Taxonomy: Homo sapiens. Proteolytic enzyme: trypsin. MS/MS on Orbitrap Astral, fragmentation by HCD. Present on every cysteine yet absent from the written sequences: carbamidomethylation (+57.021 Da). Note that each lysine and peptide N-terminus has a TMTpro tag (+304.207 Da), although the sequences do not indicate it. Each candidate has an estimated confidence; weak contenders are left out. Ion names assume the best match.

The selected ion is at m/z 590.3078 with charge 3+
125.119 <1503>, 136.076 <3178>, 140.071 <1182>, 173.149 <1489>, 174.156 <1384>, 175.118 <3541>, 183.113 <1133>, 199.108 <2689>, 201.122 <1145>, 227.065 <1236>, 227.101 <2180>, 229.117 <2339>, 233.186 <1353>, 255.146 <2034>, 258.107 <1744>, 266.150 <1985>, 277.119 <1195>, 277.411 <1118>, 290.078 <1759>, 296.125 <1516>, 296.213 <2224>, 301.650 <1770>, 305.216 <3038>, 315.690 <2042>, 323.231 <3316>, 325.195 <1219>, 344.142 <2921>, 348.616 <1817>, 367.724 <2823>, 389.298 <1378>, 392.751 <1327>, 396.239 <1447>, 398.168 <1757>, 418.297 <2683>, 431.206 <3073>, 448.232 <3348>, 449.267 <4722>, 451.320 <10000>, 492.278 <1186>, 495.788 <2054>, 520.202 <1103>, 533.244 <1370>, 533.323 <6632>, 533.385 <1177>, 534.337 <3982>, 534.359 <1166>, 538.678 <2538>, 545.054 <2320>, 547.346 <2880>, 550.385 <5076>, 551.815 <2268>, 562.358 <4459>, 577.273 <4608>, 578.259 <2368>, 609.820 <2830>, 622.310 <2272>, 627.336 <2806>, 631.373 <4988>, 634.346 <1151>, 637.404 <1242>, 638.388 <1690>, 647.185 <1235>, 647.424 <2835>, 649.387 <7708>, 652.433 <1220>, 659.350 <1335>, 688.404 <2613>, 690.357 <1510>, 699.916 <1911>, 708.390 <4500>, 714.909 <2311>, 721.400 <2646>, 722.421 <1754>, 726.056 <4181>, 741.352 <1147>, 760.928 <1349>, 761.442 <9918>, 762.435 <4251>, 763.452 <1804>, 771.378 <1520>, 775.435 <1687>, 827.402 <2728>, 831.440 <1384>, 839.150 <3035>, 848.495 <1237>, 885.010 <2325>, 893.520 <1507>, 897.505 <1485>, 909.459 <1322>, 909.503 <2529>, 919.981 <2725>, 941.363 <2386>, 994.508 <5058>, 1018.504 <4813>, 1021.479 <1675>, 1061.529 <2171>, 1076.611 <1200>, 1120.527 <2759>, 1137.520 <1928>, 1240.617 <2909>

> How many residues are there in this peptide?
Peptide length = 13 residues.

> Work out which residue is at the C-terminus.
Arginine, R.

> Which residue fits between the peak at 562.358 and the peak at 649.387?
The gap comes to 87.029. The residue that fits is serine (S), residue mass 87.032.

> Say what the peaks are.
b4 649.387; b4-H2O 631.373; b2 449.267; y4 577.273; b3 562.358; y1 175.118; y3 448.232; y3-NH3 431.206; intact tag 305.216; y9 1120.527; b8-H2O 1061.529; y5 690.357; a3 534.359

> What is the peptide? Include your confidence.
GSLSVEDSLECLR 0.99

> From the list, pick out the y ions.
y1, y3, y4, y5 and y9.